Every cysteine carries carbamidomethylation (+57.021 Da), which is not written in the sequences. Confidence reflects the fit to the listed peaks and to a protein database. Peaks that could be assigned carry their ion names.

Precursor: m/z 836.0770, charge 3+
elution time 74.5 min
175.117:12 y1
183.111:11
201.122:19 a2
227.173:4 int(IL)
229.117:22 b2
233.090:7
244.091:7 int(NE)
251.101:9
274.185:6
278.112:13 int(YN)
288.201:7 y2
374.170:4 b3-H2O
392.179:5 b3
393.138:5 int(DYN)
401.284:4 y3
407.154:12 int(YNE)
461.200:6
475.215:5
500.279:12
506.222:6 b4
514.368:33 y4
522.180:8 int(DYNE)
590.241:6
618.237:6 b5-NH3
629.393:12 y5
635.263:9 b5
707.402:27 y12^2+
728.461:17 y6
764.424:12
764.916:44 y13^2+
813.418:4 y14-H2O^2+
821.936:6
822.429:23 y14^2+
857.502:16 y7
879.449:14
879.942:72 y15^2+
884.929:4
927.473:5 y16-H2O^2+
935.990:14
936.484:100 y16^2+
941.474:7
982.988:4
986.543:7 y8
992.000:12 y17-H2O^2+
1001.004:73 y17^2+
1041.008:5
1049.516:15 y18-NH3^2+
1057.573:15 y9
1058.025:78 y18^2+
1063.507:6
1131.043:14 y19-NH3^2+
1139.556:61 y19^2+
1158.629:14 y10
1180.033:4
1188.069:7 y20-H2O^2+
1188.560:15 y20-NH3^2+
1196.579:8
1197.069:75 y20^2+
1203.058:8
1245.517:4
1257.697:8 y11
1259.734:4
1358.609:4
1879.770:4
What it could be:
#1 IDYNEIDDN[Deamidated]RVTAEEVDILLR [98%]
Precursor error: -5.7 ppm
Backbone bonds with an ion: 20 of 20
Neutral mass: 2505.209 Da
Stretches of unproven order: none

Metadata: Digestion enzyme: trypsin. MS2 spectra: HCD, acquired on Orbitrap Fusion Lumos.